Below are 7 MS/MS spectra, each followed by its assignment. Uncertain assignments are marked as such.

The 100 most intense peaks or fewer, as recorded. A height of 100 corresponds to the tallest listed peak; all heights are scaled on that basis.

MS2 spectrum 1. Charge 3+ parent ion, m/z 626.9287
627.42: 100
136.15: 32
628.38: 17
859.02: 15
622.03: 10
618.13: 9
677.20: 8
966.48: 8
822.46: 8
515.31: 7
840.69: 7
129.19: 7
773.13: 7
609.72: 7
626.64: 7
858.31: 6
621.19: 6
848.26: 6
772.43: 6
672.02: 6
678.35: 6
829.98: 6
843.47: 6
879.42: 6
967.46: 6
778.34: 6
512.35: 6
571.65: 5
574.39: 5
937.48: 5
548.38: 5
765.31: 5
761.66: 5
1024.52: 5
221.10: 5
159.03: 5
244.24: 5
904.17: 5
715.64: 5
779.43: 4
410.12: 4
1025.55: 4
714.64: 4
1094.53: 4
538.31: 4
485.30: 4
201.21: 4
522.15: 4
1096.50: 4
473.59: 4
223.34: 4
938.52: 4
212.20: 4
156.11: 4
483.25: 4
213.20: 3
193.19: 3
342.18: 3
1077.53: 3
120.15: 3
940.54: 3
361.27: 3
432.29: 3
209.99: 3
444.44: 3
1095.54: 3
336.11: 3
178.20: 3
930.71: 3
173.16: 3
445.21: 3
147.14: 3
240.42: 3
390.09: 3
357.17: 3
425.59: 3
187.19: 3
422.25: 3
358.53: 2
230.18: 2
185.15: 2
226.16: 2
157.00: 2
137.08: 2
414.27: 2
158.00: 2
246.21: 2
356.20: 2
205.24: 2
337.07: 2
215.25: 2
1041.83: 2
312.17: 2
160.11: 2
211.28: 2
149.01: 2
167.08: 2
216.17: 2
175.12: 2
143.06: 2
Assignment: YGDGGSTFQSTTGHC[+125.0477]VH
Conf.: 90%
Protein: Heterogeneous nuclear ribonucleoprotein H (HNRNPH1, P31943); Location: 276-292
Fragment matches: 136.15 = Imm-Y, 677.20 = y(5)+, 966.48 = y(8)+, 858.31 = y(16)++, 772.43 = y(14)++, 672.02 = y(11)++, 829.98 = y(15)++, 879.42 = y(7)+, 967.46 = y(8)+ isotope, 778.34 = y(6)+, 221.10 = b(2)+, 715.64 = y(12)++, 1094.53 = y(9)+, 156.11 = y(1)+, 483.25 = y(3)+, 193.19 = a(2)+, 120.15 = Imm-F, 1095.54 = y(9)+ isotope, 336.11 = b(3)+, 422.25 = a(5)+

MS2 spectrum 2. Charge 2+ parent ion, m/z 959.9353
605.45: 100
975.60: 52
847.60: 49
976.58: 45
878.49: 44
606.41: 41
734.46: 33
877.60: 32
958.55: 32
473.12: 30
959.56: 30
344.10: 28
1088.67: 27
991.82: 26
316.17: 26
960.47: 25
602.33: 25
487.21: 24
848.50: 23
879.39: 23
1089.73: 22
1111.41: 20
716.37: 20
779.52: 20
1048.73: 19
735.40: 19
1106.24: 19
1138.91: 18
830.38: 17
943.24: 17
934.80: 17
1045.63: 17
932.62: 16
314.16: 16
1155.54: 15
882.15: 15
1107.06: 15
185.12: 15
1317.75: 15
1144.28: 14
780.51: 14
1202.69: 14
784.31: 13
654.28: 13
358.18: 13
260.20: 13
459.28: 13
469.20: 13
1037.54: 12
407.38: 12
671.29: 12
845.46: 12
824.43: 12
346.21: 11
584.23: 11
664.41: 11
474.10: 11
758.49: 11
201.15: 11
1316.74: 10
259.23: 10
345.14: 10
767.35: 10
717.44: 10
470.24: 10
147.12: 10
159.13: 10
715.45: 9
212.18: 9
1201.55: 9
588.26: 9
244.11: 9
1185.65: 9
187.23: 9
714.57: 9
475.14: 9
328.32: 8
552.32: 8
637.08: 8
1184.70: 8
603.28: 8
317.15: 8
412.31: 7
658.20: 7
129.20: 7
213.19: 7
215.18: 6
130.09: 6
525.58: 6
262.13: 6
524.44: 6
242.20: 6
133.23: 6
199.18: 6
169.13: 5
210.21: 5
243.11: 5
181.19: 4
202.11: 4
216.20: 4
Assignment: DC[+125.0477]EEC[+125.0477]IQLEPTFIK with an M+1 precursor
Conf.: 90%
Protein: Stress-induced-phosphoprotein 1 (STIP1, P31948); Location: 416-429
Fragment matches: 605.45 = y(5)+, 975.60 = y(8)+, 847.60 = y(7)+, 606.41 = y(5)+ isotope, 734.46 = y(6)+, 473.12 = b(3)+, 344.10 = b(2)+, 1088.67 = y(9)+, 316.17 = a(2)+, 602.33 = b(4)+, 848.50 = y(7)+ isotope, 1089.73 = y(9)+ isotope, 735.40 = y(6)+ isotope, 830.38 = b(5)+, 943.24 = b(6)+, 260.20 = y(2)+, 407.38 = y(3)+, 584.23 = b(4)-H2O+, 474.10 = b(3)+ isotope, 1316.74 = y(10)+, 147.12 = y(1)+, 1184.70 = b(8)+, 603.28 = b(4)+ isotope, 129.20 = y(1)-H2O+, 242.20 = y(2)-H2O+

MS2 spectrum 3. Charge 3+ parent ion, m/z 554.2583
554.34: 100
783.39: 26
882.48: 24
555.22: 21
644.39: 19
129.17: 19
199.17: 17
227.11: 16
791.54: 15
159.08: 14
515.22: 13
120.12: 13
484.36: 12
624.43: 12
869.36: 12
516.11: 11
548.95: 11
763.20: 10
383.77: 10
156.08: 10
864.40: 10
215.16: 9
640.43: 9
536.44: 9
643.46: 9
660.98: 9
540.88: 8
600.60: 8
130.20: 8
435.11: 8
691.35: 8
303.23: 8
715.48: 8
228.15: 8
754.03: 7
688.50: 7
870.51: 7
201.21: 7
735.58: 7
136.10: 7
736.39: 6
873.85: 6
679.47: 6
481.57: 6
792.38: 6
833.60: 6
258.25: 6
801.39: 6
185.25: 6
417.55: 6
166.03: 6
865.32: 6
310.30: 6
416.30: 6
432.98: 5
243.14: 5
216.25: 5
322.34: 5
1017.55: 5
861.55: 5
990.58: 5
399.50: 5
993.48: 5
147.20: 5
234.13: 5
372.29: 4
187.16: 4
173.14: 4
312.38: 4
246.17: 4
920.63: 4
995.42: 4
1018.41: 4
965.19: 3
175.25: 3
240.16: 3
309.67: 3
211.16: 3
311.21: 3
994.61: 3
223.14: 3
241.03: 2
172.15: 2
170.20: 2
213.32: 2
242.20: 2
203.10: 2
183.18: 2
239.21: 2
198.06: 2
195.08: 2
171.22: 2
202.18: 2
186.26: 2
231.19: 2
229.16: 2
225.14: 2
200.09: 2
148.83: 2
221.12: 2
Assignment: RTGC[+125.0477]TFPEKPDFH with an M+1 precursor
Conf.: 65%
Fragment matches: 644.39 = b(5)+, 129.17 = a(1)+, 791.54 = b(6)+, 515.22 = y(4)+, 120.12 = Imm-F, 869.36 = y(7)+, 156.08 = y(1)+, 643.46 = y(5)+, 303.23 = y(2)+, 679.47 = b(11)++, 792.38 = b(6)+ isotope, 1017.55 = b(8)+, 1018.41 = b(8)+ isotope, 240.16 = b(2)-H2O+

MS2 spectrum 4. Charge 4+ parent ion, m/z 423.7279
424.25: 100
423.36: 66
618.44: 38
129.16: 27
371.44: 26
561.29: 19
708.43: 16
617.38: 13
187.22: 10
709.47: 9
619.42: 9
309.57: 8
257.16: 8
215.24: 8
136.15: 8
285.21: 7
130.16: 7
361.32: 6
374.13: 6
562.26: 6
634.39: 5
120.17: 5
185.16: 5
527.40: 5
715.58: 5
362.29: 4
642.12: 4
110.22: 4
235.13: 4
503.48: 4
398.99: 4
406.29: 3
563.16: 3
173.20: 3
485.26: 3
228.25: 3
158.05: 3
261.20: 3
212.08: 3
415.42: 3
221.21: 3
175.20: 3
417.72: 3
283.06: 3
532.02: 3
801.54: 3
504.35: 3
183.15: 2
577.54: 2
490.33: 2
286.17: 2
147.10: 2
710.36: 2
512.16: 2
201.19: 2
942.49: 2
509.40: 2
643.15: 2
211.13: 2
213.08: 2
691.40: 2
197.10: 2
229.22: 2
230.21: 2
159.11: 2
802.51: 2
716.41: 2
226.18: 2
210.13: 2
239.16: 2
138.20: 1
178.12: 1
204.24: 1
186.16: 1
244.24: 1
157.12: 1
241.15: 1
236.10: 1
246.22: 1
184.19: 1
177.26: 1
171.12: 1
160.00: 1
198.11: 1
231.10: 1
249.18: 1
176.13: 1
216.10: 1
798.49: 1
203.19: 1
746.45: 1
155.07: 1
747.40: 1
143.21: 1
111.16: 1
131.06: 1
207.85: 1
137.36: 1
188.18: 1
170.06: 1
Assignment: AVTLAIGDGANDVSM[+15.9949]IK with an M+1 precursor
Conf.: 40%
Other candidates: LSLGFPVRLM[+15.9949]DGENK 5%
Fragment matches (top candidate): 618.44 = y(12)++, 129.16 = y(1)-H2O+, 371.44 = b(8)++, 708.43 = y(6)+, 709.47 = y(6)+ isotope, 147.10 = y(1)+, 244.24 = a(3)+, 171.12 = b(2)+, 798.49 = b(9)+, 143.21 = a(2)+

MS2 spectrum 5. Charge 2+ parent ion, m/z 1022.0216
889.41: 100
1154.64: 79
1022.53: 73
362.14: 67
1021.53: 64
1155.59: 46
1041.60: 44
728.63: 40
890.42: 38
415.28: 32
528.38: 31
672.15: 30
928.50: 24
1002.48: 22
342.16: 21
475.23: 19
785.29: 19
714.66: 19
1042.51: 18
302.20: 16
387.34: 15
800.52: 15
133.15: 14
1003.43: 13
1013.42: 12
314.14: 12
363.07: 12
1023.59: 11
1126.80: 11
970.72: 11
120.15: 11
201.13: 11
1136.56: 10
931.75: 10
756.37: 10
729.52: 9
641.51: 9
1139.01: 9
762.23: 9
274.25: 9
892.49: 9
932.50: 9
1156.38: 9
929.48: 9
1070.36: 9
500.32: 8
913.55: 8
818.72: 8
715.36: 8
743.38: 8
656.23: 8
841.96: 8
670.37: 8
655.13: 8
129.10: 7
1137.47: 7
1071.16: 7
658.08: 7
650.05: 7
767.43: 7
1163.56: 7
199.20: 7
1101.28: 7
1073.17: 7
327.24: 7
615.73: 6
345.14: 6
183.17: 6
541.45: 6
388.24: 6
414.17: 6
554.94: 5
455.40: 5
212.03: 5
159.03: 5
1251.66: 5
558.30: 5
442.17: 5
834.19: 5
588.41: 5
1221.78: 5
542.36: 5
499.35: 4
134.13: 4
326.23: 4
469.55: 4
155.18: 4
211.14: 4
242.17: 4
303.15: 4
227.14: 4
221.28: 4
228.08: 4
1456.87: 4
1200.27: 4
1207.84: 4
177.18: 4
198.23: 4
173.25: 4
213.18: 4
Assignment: LKGIEEEEILPGFILC[+125.0477]D
Conf.: 90%
Fragment matches: 889.41 = y(7)+, 1154.64 = b(10)+, 362.14 = y(2)+, 1155.59 = b(10)+ isotope, 1041.60 = b(9)+, 728.63 = b(13)++, 890.42 = y(7)+ isotope, 928.50 = b(8)+, 1002.48 = y(8)+, 475.23 = y(3)+, 1042.51 = b(9)+ isotope, 1003.43 = y(8)+ isotope, 363.07 = y(2)+ isotope, 120.15 = Imm-F, 1136.56 = b(10)-H2O+, 929.48 = b(8)+ isotope, 670.37 = b(6)+, 1137.47 = b(10)-H2O+ isotope, 345.14 = y(2)-NH3+, 541.45 = b(5)+, 1251.66 = b(11)+, 588.41 = y(4)+, 242.17 = b(2)+

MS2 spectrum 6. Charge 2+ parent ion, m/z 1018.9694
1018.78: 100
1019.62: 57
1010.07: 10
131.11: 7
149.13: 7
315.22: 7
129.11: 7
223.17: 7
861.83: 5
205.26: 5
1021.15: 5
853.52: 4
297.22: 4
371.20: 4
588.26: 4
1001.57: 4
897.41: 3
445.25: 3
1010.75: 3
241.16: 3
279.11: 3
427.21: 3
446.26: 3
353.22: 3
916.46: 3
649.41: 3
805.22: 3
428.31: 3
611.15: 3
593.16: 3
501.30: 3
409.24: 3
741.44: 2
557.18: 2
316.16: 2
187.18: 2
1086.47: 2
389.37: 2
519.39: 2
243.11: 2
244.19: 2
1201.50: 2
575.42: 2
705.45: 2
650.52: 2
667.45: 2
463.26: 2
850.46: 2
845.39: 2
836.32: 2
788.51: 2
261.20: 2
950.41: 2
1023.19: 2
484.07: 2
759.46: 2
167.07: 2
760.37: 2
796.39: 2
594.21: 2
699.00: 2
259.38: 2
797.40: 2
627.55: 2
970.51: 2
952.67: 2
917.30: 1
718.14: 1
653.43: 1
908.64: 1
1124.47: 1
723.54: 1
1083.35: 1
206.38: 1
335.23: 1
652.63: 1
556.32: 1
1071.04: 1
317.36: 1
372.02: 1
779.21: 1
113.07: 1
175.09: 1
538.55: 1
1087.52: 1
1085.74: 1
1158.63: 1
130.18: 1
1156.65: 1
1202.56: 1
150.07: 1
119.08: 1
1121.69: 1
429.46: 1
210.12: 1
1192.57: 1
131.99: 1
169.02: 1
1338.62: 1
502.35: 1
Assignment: NEAIQAAHDAVAQEGQC[+125.0477]R with an M+1 precursor
Conf.: 90%
Protein: Ubiquitin carboxyl-terminal hydrolase isozyme L1 (UCHL1, P09936); Location: 136-153
Fragment matches: 315.22 = b(3)+, 861.83 = y(15)++, 297.22 = b(3)-H2O+, 588.26 = y(4)+, 897.41 = y(16)++, 916.46 = y(7)+, 1086.47 = y(9)+, 1201.50 = y(10)+, 705.45 = y(12)++, 845.39 = y(6)+, 950.41 = b(9)+, 917.30 = y(7)+ isotope, 556.32 = b(5)+, 175.09 = y(1)+, 1087.52 = y(9)+ isotope, 1202.56 = y(10)+ isotope, 1338.62 = y(11)+

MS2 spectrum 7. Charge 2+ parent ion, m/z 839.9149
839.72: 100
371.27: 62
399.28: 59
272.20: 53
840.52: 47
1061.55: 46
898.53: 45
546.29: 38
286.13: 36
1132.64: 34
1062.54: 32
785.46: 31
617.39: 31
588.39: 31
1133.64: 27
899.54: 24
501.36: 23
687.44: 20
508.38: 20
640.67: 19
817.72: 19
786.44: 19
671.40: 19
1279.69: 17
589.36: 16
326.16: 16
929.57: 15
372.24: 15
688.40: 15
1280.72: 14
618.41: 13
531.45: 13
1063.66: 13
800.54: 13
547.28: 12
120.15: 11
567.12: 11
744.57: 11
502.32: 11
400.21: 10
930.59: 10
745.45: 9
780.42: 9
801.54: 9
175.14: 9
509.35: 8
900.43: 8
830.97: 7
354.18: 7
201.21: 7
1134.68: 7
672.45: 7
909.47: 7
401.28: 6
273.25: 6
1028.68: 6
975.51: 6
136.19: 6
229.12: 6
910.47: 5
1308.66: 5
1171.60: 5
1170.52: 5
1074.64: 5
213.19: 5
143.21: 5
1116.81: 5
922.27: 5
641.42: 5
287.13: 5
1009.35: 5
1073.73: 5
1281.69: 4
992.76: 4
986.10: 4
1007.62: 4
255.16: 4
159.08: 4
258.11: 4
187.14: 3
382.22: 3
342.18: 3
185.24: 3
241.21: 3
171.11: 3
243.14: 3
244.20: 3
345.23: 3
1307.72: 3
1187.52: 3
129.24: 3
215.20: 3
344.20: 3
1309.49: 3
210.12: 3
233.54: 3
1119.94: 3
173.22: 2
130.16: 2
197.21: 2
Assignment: C[+125.0477]GIFAYLNYHVPR with an M+1 precursor
Conf.: 90%
Protein: Glutamine--fructose-6-phosphate aminotransferase [isomerizing] 1 (GFPT1, Q06210); Location: 2-14
Fragment matches: 371.27 = y(3)+, 399.28 = b(3)+, 272.20 = y(2)+, 1061.55 = y(8)+, 898.53 = y(7)+, 546.29 = b(4)+, 286.13 = b(2)+, 1132.64 = y(9)+, 1062.54 = y(8)+ isotope, 785.46 = y(6)+, 617.39 = b(5)+, 1133.64 = y(9)+ isotope, 899.54 = y(7)+ isotope, 508.38 = y(4)+, 640.67 = y(10)++, 786.44 = y(6)+ isotope, 671.40 = y(5)+, 1279.69 = y(10)+, 372.24 = y(3)+ isotope, 1280.72 = y(10)+ isotope, 618.41 = b(5)+ isotope, 531.45 = y(8)++, 547.28 = b(4)+ isotope, 120.15 = Imm-F, 567.12 = y(9)++, 400.21 = b(3)+ isotope, 780.42 = b(6)+, 175.14 = y(1)+, 509.35 = y(4)+ isotope, 354.18 = y(3)-NH3+, 201.21 = a(1)+, 672.45 = y(5)+ isotope, 136.19 = Imm-Y, 1170.52 = b(9)+, 1007.62 = b(8)+, 255.16 = y(2)-NH3+, 258.11 = a(2)+, 382.22 = b(3)-NH3+, 1307.72 = b(10)+

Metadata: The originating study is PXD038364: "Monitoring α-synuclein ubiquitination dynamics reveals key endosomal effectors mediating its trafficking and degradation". The origin of the sample is Homo sapiens. Enzymatic digestion was performed using trypsin. Fragment m/z values are accurate only to about 0.5.